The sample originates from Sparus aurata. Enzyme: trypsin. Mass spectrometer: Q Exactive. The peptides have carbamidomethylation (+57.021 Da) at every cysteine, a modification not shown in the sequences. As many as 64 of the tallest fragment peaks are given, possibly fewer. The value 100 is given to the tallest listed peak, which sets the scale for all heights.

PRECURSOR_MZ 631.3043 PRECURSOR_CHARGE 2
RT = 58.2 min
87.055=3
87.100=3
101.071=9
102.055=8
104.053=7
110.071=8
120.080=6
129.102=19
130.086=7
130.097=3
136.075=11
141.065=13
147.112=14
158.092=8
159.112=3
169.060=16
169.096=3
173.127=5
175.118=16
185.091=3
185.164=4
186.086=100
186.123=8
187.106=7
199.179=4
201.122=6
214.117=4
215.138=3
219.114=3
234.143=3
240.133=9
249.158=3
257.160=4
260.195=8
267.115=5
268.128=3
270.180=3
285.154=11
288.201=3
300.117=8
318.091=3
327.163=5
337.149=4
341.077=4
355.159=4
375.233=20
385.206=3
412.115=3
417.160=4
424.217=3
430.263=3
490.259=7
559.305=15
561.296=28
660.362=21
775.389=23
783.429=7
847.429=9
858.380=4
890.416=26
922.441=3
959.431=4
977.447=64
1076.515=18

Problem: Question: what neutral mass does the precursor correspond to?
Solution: M = (m/z − 1.00728) × 2 = 1260.594 Da.

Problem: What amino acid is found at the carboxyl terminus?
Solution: Residue: arginine (R).

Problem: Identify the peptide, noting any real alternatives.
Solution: ANVSDDVADSLR
P(correct): 99%

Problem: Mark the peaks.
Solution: y1 = 175.118 | y2 = 288.201 | y3 = 375.233 | y4 = 490.259 | y5 = 561.296 | y6 = 660.362 | y7 = 775.389 | y8 = 890.416 | y9 = 977.447 | y10 = 1076.515 | b2 = 186.086 | b3 = 285.154 | y9-H2O = 959.431 | b2-NH3 = 169.060 | b3-NH3 = 268.128 | b4-NH3 = 355.159 | a2 = 158.092 | a3 = 257.160 | int. VS-CO = 159.112 | int. VS-H2O = 169.096 | int. SL-CO = 173.127 | int. NV-CO = 186.123 | int. VS = 187.106 | int. SL = 201.122 | int. NV = 214.117 | int. SDD = 318.091 | int. VSDD = 417.160 | imm(N) = 87.055

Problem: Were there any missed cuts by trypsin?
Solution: Count: 0.

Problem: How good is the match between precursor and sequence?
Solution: The error is -0.4 ppm, given a calculated m/z of 631.3046.

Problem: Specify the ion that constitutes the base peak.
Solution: The identity of the m/z 186.086 peak is b2: the first 2 residues (AN), charge 1+.